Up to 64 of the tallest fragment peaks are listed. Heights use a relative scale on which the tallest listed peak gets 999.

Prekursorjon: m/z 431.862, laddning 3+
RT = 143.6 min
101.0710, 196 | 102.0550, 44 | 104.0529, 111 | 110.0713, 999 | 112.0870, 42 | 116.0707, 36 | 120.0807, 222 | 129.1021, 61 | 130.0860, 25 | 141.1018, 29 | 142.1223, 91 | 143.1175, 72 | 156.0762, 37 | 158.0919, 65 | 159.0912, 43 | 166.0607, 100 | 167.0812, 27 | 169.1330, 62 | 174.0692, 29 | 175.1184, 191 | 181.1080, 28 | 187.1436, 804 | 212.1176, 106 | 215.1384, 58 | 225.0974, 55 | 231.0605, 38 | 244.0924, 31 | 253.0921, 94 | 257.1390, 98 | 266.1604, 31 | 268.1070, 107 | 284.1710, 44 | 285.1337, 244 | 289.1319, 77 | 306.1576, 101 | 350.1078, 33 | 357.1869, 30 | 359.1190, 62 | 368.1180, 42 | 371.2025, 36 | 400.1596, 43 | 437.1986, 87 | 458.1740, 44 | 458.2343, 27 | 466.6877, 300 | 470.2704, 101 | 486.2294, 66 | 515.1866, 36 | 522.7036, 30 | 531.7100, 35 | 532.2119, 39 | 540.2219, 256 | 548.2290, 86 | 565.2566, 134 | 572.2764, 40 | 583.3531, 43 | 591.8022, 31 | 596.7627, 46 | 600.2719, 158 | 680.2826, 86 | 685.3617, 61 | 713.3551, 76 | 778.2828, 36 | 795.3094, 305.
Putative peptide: TIFHDDQMMR
Reliability: 0.99
Modifications: none
Calculated mass: 1292.5642 Da
Protein: BTB domain-containing protein (Bm8001, A0A4E9FXX0)
Position in protein: 170-179
Fragment ions: imm(Q) at 101.0710 | imm(M) at 104.0529 | imm(H) at 110.0713 | imm(R-17) at 112.0870 | imm(F) at 120.0807 | y1-17 at 158.0919 | y1 at 175.1184 | a2 at 187.1436 | b2 at 215.1384 | internal HD-28 at 225.0974 | internal DD at 231.0605 | internal DQ at 244.0924 | internal HD at 253.0921 | internal FH-28 at 257.1390 | internal FH at 285.1337 | y2-17 at 289.1319 | y2 at 306.1576 | internal DDQ at 359.1190 | internal HDD at 368.1180 | internal FHD at 400.1596 | y3 at 437.1986 | y7-17^2 at 458.1740 | y7^2 at 466.6877 | internal FHDD at 515.1866 | y8-17^2 at 531.7100 | y8-17^2 isotope at 532.2119 | y8^2 at 540.2219 | y4-17 at 548.2290 | y4 at 565.2566 | y9^2 at 596.7627 | y5 at 680.2826 | y6-17 at 778.2828 | y6 at 795.3094
Likely also present: RAEENLIVSHK [z=3] - y2 at 284.1710 | b3 at 357.1869 | y3 at 371.2025 | y4 at 470.2704 | b4 at 486.2294 | y5 at 583.3531 | b5 at 600.2719 | b6 at 713.3551

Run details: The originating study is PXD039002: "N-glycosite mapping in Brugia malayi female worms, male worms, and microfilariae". The sample is from Brugia malayi. Experimental condition: material: whole worms; time: adult male; treatment: PNGase F deglycosylation in 18O water; extract: total tryptic peptides (no enrichment). Peptides were generated by digestion with trypsin. Instrument for these spectra: Q Exactive.